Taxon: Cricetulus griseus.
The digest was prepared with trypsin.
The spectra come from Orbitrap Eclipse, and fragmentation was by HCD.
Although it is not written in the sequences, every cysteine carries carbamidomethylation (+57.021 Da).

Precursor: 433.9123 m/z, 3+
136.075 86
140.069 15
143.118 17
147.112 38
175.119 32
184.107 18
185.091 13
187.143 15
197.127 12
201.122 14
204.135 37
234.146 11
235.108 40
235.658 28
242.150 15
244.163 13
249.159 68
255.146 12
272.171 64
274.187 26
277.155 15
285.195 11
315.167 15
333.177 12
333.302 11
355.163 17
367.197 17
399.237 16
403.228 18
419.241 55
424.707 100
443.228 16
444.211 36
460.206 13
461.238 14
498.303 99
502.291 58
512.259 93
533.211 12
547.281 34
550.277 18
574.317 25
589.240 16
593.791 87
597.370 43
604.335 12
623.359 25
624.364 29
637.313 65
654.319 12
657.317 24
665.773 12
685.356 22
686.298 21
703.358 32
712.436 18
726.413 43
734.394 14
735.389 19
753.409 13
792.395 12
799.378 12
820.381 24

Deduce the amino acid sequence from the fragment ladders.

Given a precursor m/z of 433.9123 and a charge of 3+, the neutral mass equals 1298.715 Da.

From a start of water plus a proton (19.018), the y ions read from the C-terminal end:
y1 147.112: +128.094 = K
y2 204.135: +57.023 = G
y3 333.177: +129.042 = E
y4 461.238: +128.061 = Q
y5 574.317: +113.079 = L/I
y6 703.358: +129.041 = E
Gap between the last y ion and the whole peptide (MH+): 596.36 = residues not identified by this step

b fragments, read from the N-terminus, starting with one proton (1.007):
b ion 399.237: +398.230 = residues not identified by this step
b ion 498.303: +99.066 = V
b ion 597.370: +99.067 = V
b ion 726.413: +129.043 = E

Together the steps give [398.230 Da]VVELQEGK, with each open stretch written as its mass. Mass does not tell L from I, so L stands for either.

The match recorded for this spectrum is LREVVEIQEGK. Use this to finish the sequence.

LRE weighs 398.228, for the gap of 398.230.
Peptide mass: 1298.719 Da (calculated).

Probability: 99%
Fragment matches: y1 147.112 | y2 204.135 | y3 333.177 | y4 461.238 | y5 574.317 | y6 703.358 | b3 399.237 | b4 498.303 | b5 597.370 | b6 726.413 | y3-H2O 315.167 | y4-H2O 443.228 | y4-NH3 444.211 | y6-H2O 685.356